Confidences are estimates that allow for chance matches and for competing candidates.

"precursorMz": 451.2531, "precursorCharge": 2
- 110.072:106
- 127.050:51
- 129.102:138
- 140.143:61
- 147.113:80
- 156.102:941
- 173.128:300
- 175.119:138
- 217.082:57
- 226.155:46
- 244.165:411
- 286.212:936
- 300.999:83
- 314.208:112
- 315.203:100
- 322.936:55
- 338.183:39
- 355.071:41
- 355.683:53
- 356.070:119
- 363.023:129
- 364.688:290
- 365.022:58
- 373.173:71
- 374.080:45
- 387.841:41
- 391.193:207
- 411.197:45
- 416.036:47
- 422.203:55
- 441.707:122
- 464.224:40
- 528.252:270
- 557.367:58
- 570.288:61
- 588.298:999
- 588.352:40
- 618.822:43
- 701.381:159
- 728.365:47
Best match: K(+72.02)IGTDAPK, probability 0.90
Modified residues: lactylation on K1 | Theoretical neutral mass: 900.4916 Da | Intensity explained: 50% | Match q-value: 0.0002 | Measured neutral mass: 900.492 Da | Order not shown by the fragments: G3-D5
Matched peaks:
- 129.102: y1-H2O
- 147.113: y1
- 173.128: a1
- 217.082: TD internal
- 226.155: y2-H2O
- 244.165: y2
- 286.212: a2
- 314.208: b2
- 315.203: y3
- 588.298: y6
- 701.381: y7

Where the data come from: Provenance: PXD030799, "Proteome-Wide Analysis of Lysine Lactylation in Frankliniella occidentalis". Source species: Frankliniella sp. BIOUG14947-G11. Conditions of this sample: material: whole insect; extract: anti-lactyllysine immunoaffinity enrichment. The proteins had been digested by trypsin. Instrument: Q Exactive HF (fragmentation by HCD).